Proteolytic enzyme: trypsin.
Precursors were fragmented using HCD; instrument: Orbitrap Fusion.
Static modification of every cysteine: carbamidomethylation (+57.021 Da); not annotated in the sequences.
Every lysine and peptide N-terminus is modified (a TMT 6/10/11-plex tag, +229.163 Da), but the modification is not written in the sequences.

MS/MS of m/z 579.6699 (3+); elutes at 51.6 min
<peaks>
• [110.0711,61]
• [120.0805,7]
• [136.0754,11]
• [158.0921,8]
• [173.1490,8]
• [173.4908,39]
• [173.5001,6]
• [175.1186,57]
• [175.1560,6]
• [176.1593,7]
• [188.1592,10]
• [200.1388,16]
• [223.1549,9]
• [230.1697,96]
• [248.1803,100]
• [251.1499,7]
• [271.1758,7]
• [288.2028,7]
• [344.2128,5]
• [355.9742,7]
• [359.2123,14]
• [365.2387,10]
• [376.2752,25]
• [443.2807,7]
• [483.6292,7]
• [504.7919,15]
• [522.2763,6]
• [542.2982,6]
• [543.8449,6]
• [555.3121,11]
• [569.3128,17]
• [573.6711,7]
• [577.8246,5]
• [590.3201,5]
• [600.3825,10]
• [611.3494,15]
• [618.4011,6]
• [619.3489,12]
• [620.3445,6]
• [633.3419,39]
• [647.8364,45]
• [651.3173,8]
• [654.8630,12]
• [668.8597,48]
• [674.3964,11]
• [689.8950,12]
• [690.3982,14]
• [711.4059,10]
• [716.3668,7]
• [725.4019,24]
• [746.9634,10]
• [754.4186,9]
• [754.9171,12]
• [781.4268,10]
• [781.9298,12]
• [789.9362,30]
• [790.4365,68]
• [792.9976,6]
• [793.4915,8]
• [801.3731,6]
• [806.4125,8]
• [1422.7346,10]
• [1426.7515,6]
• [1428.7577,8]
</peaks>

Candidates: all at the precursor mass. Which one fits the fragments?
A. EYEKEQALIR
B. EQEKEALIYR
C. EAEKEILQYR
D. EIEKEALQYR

Which one? A, EYEKEQALIR. Matched b and y ions: 13 for A, 4 for B, 4 for C and 4 for D.

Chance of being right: 0.99
Fragment annotation: 175.1186 y1+, 288.2028 y2+, 600.3825 y5+, 543.8449 y7++, 689.8950 y9++, 359.2123 b1+, 522.2763 b2+, 651.3173 b3+, 504.7919 b4++, 569.3128 b5++, 633.3419 b6++, 668.8597 b7++, 725.4019 b8++, 158.0921 y1-NH3+, 271.1758 y2-NH3+, 573.6711 p-H2O+++, 136.0754 Imm-Y, 230.1697 cleaved tag, 690.3982 y9++ isotope